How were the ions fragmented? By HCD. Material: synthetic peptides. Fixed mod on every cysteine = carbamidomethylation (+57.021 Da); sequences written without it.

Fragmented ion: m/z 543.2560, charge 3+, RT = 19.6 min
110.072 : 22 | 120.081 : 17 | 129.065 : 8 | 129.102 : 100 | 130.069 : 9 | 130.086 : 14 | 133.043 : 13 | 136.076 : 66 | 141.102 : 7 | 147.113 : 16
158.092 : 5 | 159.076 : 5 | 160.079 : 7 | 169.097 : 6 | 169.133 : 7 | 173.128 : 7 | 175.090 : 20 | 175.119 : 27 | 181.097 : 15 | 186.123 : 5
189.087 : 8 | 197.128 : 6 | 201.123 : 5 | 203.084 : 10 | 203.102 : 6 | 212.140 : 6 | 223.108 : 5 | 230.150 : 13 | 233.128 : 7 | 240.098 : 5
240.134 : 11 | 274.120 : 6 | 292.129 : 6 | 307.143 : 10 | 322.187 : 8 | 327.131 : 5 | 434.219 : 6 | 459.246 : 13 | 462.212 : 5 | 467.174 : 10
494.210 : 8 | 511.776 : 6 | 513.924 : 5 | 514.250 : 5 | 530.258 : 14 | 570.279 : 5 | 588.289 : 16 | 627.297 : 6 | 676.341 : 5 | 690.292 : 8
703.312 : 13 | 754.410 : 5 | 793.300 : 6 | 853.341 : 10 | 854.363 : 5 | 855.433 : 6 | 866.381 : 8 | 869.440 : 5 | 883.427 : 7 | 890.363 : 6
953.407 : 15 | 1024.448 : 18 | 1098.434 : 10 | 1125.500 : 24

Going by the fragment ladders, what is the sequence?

The precursor appears at m/z 543.2560 with charge 3+; its neutral mass is 1626.746 Da.

Start at 19.018 (water plus a proton) and follow the y series from the C-terminus:
y1 175.119: +156.101 = R
y2 322.187: +147.068 = F
y3 459.246: +137.059 = H
y4 588.289: +129.043 = E
y5 703.312: +115.023 = D
y6 866.381: +163.069 = Y
y7 953.407: +87.026 = S
y8 1024.448: +71.041 = A
y9 1125.500: +101.052 = T
Intact peptide (MH+) less the final y ion: 502.25 = a gap that this step does not resolve

Here is the b series, read from the N-terminus and starting from a proton (1.007):
b2 203.084: +202.077 = a gap that could be A + M, or D + S, or T + T
b3 274.120: +71.036 = A

Given the precursor mass, the b ion at 274.120 and the y ion at 1125.500 break bonds that are 229.14 apart: a gap that could be K + T

Partial sequence: [202.077]A[229.14]TASYDEHFR.

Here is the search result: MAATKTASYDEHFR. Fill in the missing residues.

202.077 Da is MA, whose residues add up to 202.078.
229.14 Da is TK, whose residues add up to 229.143.
Whole peptide: calculated 1626.746 Da, measured 1626.746.

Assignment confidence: confident, 99%
Fragment matches:
175.119: y1
322.187: y2
459.246: y3
588.289: y4
703.312: y5
866.381: y6
953.407: y7
1024.448: y8
1125.500: y9
627.297: y10^2
203.084: b2
274.120: b3
158.092: y1-NH3
570.279: y4-H2O
175.090: a2
110.072: immonium H
120.081: immonium F
136.076: immonium Y